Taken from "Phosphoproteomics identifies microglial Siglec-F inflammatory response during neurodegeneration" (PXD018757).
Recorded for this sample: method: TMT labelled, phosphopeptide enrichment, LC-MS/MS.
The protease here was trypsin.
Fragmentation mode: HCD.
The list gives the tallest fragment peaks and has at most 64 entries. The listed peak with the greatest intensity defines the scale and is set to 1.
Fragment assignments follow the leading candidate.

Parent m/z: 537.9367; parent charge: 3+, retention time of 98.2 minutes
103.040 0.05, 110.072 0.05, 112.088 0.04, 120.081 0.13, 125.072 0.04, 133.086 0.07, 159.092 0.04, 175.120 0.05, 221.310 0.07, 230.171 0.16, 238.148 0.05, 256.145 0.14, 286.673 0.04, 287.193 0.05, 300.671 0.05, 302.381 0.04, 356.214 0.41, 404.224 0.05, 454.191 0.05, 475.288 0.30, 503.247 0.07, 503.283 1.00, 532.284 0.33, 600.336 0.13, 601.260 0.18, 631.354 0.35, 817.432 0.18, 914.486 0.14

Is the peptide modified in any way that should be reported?
Yes, the peptide is modified: a TMT 6/10/11-plex tag on the N-terminus and phosphorylation on S2.

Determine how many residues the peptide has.
The peptide is 11 residues long.

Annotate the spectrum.
175.120 = y1 +R | 404.224 = y3 +QT | 532.284 = y4 +Q | 631.354 = y5 +V | 817.432 = y6 +W | 914.486 = y7 +P | 287.193 = b1 +(tmt)-G | 454.191 = b2 +S(ph) | 601.260 = b3 +F | 356.214 = b2-H3PO4 | 503.283 = b3-H3PO4 | 600.336 = b4-H3PO4 | 112.088 = R-NH3 immonium | 120.081 = F immonium | 159.092 = W immonium | 230.171 = tag ion

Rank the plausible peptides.
(tmt)-GS(ph)FPPWVQQTR
Conf.: 0.99
Next best: n/a

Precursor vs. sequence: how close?
From the calculated m/z, 537.9343, an error of +4.5 ppm follows.

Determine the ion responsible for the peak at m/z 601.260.
The peak at m/z 601.260 comes from b3, that is, the first 3 residues (GSF), charge 1+.

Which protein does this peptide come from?
Synaptic Ras GTPase activating protein 1 homolog (rat) (Syngap1, J3QQ18), residues 1297 to 1307.

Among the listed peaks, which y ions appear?
y1, y3, y4, y5, y6 and y7.